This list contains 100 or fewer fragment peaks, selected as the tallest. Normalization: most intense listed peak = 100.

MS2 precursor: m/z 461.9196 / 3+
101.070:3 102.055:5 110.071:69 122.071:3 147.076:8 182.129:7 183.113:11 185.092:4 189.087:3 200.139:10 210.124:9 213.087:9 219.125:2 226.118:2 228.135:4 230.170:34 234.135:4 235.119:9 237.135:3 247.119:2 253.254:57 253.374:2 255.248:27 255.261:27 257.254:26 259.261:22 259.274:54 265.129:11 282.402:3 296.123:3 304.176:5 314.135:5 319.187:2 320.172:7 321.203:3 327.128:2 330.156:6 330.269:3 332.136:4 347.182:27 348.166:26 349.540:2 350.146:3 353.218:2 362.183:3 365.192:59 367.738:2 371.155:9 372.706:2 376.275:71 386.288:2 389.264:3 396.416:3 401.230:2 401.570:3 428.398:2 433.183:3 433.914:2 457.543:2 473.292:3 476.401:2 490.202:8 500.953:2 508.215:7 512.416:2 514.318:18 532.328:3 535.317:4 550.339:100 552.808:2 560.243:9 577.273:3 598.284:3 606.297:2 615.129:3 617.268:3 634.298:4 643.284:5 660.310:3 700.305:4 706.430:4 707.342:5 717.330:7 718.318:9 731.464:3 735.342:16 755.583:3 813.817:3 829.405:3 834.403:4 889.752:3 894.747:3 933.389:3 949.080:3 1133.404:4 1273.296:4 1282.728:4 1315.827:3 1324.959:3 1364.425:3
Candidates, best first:
  QVHPDTGVSSK(+229.16) | confident
Modified residues: a TMT 6/10/11-plex tag on K11
Formula: C56[13C]4H99N16[15N]O20
Intensity explained: 53%
Bond coverage: 7 of 10
Source protein: Histone H2B (H2B, Q6WV85)
Species: Mytilus galloprovincialis
Precursor neutral mass: 1382.737 Da
Interpreted peaks: {"a1": 101.070, "imm(H)": 110.071, "int PD-CO": 185.092, "a2": 200.139, "b2-H2O": 210.124, "int PD": 213.087, "b2": 228.135, "whole tag": 230.170, "int HP": 235.119, "int VH": 237.135, "int PDT-H2O": 296.123, "int PDT": 314.135, "b3-H2O": 347.182, "b3-NH3": 348.166, "int HPD": 350.146, "b3": 365.192, "int PDTG": 371.155, "y1": 376.275, "y3-H2O": 532.328, "y3": 550.339, "b5-NH3": 560.243, "b5": 577.273, "b6-H2O": 660.310, "y5": 706.430, "a7": 707.342, "b7-H2O": 717.330, "b7-NH3": 718.318, "b7": 735.342, "b8": 834.403}

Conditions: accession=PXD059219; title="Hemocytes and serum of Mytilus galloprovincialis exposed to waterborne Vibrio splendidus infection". The biological source of the sample is Mytilus galloprovincialis. Conditions of this sample: run type: fraction series; material: hemocytes; tmt mix: 5 control and 5 Vibrio splendidus infected pools; fraction: high pH fraction 4. The sample was digested using trypsin. The instrument was LTQ Orbitrap Elite.